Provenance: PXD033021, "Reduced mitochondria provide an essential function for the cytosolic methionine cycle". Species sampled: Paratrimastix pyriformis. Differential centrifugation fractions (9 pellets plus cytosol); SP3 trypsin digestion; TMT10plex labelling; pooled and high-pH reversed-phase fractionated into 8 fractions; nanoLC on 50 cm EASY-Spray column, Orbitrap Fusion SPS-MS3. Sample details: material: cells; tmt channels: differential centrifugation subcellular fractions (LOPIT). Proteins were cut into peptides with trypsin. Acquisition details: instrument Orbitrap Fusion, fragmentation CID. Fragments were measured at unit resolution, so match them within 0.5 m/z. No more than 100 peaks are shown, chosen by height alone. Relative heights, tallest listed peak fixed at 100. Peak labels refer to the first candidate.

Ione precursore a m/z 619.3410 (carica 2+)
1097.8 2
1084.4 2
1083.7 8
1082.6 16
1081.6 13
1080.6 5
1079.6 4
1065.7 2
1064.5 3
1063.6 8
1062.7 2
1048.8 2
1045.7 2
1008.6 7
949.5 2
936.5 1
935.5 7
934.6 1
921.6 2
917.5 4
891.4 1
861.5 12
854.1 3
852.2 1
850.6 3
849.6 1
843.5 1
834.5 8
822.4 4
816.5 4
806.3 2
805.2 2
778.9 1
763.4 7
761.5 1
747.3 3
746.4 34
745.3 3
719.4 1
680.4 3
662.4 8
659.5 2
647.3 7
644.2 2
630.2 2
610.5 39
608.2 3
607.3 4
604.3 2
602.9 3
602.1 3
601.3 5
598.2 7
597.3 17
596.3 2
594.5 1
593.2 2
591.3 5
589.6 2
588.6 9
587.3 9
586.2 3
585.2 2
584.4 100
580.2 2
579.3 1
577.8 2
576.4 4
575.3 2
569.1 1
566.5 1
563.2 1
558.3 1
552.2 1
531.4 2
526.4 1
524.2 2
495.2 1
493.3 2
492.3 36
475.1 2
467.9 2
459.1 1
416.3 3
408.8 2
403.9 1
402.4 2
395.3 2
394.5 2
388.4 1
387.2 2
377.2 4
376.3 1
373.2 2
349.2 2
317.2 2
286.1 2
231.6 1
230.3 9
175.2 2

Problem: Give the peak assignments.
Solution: 175.2 (y1); 576.4 (y5); 647.3 (y6); 746.4 (y7); 861.5 (y8); 377.2 (b1); 492.3 (b2); 591.3 (b3); 662.4 (b4); 763.4 (b5); 834.5 (b6); 935.5 (b7); 1063.6 (b8); 286.1 (y2-17); 816.5 (b6-18); 917.5 (b7-18); 1045.7 (b8-18); 610.5 (precursor-18^2+); 493.3 (b2 isotope); 747.3 (y7 isotope); 936.5 (b7 isotope); 1064.5 (b8 isotope)

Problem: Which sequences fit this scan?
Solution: (tmt)-FDVATATQR (0.99)

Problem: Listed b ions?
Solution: b1, b2, b3, b4, b5, b6, b7 and b8.

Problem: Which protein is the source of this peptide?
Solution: Zinc phosphodiesterase ELAC protein 1 (PAPYR_7160, A0ABQ8UGS1), residues 186 to 194.

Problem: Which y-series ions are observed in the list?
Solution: y1, y5, y6, y7 and y8.

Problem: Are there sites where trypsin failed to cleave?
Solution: No, none.